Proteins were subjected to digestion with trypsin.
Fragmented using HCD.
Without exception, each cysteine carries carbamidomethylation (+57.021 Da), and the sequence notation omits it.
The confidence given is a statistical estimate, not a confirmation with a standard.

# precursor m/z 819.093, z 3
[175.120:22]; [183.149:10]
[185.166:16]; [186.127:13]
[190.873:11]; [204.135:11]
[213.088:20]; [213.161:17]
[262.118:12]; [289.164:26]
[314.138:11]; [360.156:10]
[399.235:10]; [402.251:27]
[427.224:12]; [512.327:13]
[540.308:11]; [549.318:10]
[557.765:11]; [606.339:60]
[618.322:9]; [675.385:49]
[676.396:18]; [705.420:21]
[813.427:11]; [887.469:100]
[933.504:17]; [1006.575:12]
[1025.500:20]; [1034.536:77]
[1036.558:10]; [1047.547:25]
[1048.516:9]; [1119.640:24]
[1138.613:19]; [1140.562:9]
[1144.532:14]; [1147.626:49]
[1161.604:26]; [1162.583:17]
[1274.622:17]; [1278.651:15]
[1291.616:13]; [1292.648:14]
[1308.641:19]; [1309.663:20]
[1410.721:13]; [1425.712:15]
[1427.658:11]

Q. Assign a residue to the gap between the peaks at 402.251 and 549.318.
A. The spacing of 147.067 matches phenylalanine (F), whose residue mass is 147.068.

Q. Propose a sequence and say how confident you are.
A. RLEIYPDFIFNNNNVGFINR
Estimated probability: 99%

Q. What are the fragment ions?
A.
y1	175.120
y2	289.164
y3	402.251
y4	549.318
y5	606.339
y6	705.420
y8	933.504
y9	1047.547
y10	1161.604
y11	1308.641
b3	399.235
b4	512.327
b5	675.385
b7	887.469
b8	1034.536
b9	1147.626
y11-NH3	1291.616
p-NH3^3	813.427
internal PD	213.088
internal FN	262.118
internal PDF	360.156

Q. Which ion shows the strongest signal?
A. The ion b7 accounts for m/z 887.469: the first 7 residues (RLEIYPD), charge 1+.